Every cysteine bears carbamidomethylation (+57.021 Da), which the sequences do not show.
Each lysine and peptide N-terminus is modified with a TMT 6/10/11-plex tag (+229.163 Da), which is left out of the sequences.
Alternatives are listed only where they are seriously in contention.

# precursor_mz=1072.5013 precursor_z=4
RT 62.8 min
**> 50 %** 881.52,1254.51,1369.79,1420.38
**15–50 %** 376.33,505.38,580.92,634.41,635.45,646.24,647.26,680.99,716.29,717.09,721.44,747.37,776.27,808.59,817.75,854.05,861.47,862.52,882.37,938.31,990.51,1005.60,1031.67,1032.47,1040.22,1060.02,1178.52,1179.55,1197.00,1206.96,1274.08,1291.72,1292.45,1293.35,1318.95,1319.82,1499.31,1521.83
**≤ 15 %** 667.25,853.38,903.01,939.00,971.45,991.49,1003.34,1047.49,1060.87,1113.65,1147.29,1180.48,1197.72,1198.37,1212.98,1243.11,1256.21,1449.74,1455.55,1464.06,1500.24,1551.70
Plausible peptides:
  STTSDCPSLLSATTEDCLGGEAVDEQSQQENLEEK	99%
Modified residues: only the fixed ones; Elemental formula: C168[13C]8H286N44[15N]2O73S2; Calculated mass: 4285.9732 Da; Bonds covered: 18 of 34; Observed mass: 4285.976 Da
Ions assigned: y20++ = 1254.51, b6 = 881.52, b10 or b23++ = 1291.72, y21++ = 1318.95, y16++ = 1031.67, y17++ = 1060.02, b6 isotope = 882.37, b9 = 1178.52, y3 = 634.41, b21++ = 1206.96, y5 = 861.47, b5 = 721.44, y6 = 990.51, y2 = 505.38, b9 isotope = 1179.55, y19++ = 1197.00, y1 = 376.33, y4 = 747.37, y5 isotope = 862.52, y24++ = 1455.55, b21-H2O++ = 1197.72, y12++ or a6 = 853.38, b12 = 1449.74, b19++ = 1113.65, b8-H2O = 1047.49, y13++ = 903.01, y6 isotope = 991.49

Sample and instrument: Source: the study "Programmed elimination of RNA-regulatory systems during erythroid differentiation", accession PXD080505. Organisms in this study: Homo sapiens and Mus musculus. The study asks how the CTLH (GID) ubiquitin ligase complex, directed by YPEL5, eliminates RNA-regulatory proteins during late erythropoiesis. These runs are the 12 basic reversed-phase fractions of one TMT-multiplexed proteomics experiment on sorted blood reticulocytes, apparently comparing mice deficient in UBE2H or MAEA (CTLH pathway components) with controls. Recorded for this sample: material: sorted blood reticulocytes; method: TMT multiplexed, SPS-MS3 with FAIMS; fraction: BPRP fraction 04. The protease used was trypsin. Tandem mass spectra were obtained by CID. Fragment masses are of low resolution, good to about 0.5 m/z.